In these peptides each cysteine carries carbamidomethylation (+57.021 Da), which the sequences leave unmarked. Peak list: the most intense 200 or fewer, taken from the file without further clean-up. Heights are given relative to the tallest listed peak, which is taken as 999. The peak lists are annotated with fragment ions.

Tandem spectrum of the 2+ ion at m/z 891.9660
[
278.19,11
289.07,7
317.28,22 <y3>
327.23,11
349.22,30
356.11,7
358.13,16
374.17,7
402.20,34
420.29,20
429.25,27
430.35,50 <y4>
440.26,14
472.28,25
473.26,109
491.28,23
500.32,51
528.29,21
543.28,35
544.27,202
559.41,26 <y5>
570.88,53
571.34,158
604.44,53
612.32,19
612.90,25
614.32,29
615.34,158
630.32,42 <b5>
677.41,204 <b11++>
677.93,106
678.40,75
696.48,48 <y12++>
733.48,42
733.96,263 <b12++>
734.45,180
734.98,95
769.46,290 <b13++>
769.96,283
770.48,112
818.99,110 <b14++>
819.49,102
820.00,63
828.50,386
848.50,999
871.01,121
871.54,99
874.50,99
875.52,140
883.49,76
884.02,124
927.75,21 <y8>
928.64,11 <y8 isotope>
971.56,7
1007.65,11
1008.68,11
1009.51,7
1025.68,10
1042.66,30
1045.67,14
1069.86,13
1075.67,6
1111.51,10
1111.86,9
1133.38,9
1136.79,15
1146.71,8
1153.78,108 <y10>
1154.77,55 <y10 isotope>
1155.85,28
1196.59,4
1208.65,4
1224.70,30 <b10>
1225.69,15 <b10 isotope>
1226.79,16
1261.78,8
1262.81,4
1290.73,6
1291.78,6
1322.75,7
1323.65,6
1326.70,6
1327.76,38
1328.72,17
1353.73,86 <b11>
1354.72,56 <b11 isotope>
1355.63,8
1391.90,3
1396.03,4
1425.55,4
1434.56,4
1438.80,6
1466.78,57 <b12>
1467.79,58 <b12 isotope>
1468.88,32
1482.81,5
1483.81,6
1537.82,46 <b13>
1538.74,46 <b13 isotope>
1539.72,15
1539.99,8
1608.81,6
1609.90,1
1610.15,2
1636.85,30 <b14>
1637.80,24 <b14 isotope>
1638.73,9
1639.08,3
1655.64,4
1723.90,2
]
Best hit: MMETHPERVIEIAVK [almost certain]
Modifications: none | Chemical formula: C77H131N21O23S2 | Calculated monoisotopic mass: 1781.9168 Da | Share of listed intensity explained: 27% | Bonds covered: 8 of 14 | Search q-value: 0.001 | Protein: Large ribosomal subunit protein uL13 (rplM, A0A1E7YR85) | Species: Acidithiobacillus caldus | Measured neutral mass: 1781.917 Da

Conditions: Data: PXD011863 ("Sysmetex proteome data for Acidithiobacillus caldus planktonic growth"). Sample origin: Acidithiobacillus caldus. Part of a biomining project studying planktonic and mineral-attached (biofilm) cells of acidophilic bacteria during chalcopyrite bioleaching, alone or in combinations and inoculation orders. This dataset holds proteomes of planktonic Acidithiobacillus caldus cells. The sample: material: planktonic cells. Protease used: trypsin. Analysis was carried out on LTQ Orbitrap Elite. Fragment tolerance: 0.5 m/z.